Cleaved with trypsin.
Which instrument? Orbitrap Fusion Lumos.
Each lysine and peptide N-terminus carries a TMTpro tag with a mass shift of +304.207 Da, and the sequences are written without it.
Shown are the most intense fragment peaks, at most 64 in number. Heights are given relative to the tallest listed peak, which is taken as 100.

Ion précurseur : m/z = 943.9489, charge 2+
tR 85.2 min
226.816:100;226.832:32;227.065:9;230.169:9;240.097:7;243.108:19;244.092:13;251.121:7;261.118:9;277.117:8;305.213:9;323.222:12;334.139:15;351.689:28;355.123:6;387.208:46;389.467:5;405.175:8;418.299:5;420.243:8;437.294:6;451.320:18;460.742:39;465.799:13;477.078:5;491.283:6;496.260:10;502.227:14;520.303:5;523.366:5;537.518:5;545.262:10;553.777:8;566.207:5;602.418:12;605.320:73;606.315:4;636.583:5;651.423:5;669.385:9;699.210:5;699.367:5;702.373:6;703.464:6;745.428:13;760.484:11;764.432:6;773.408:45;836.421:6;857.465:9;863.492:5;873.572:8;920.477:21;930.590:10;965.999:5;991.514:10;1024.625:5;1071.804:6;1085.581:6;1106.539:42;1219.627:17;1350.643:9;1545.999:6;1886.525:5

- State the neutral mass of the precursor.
  Subtract 1.00728 from the m/z and multiply the result by 2: 1885.883 Da.

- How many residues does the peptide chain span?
  It contains 14 residues.

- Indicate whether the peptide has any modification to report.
  No modifications to list.

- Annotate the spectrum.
  261.118: y2
420.243: b1
491.283: b2
605.320: b3
702.373: b4
773.408: b5
920.477: b6
991.514: b7
1106.539: b8
1219.627: b9
243.108: y2-18
244.092: y2-17
334.139: int FAD
405.175: int FEQ
502.227: int PAFAD
305.213: whole tag

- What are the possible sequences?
  DANPAFADLMFEQN
Chance of being right: 0.99

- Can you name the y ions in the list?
  y2.